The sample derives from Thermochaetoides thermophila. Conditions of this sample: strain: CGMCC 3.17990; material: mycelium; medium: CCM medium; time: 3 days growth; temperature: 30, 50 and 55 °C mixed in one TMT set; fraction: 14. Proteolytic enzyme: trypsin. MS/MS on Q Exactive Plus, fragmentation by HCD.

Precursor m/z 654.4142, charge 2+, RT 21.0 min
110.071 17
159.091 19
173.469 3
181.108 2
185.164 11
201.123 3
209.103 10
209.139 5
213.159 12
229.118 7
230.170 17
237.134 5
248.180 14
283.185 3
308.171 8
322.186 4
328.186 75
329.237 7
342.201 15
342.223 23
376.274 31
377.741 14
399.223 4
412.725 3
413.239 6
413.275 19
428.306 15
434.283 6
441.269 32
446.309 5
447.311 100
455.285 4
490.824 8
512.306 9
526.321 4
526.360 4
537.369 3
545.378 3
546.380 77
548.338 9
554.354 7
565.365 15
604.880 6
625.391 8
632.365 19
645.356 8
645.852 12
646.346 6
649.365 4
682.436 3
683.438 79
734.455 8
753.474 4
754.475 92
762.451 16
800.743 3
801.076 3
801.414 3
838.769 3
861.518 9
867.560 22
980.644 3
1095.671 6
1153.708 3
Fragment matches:
ion	m/z
y1 +K(tmt)	376.27
y2 +A	447.31
y3 +V	546.38
y4 +H	683.44
y5 +A	754.48
y5 2+	377.74
y6 +I	867.56
y6 2+	434.28
y7 +L	980.64
y7 2+	490.82
y8 +D	1095.67
y8 2+	548.34
y9 2+ +L	604.88
b2 +VL	213.16
b3 +D	328.19
b4 +L	441.27
b5 +I	554.35
b6 +A	625.39
b7 +H	762.45
b8 +V	861.52
a2	185.16
a4	413.28
a5	526.36
a7	734.46
AH-CO internal	181.11
LD-CO internal	201.12
AH internal	209.10
HV-CO internal	209.14
LD internal	229.12
HV internal	237.13
AHV internal	308.17
IAH internal	322.19
LDL internal	342.20
DLIA internal	413.24
LDLI internal	455.29
H immonium	110.07
cleaved tag	230.17
ID: VLDLIAHVAK(tmt)
Match probability: 99%
Not ruled out: nothing close
Mods: a TMT 6/10/11-plex tag on K10; Calculated mass: 1306.8176 Da; Error: -2.8 ppm; Backbone bonds with an ion: 9 of 9; Organism: Chaetomium thermophilum; Order not shown by the fragments: none